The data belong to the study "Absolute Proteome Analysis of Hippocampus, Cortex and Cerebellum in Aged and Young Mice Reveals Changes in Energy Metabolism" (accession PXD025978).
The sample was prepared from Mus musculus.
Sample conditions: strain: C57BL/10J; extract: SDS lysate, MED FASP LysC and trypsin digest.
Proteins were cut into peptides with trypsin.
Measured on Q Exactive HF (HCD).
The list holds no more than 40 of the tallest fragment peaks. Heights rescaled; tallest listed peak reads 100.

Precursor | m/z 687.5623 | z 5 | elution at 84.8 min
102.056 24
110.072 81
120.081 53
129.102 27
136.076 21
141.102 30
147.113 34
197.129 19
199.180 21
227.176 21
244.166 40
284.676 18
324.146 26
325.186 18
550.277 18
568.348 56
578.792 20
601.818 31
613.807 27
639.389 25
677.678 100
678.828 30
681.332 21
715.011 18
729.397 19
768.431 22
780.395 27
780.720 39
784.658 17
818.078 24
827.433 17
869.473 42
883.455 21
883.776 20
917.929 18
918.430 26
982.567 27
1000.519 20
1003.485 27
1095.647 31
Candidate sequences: {"IWHHTFYN[-17.0265]ELRVAPEEHPVLLTEAPLNPK": 0.30}
Marked peaks: 102.056 -> imm. E, 110.072 -> imm. H, 120.081 -> imm. F, 129.102 -> y1-H2O, 136.076 -> imm. Y, 147.113 -> y1, 197.129 -> int. PV, 199.180 -> int. LL-CO, 227.176 -> int. LL, 244.166 -> y2, 284.676 -> y5++, 324.146 -> int. WH, 325.186 -> int. PLN, 568.348 -> y5, 639.389 -> y6, 715.011 -> b17+++, 768.431 -> y7, 780.395 -> b19+++, 818.078 -> b20+++, 869.473 -> y8, 982.567 -> y9, 1003.485 -> b16++, 1095.647 -> y10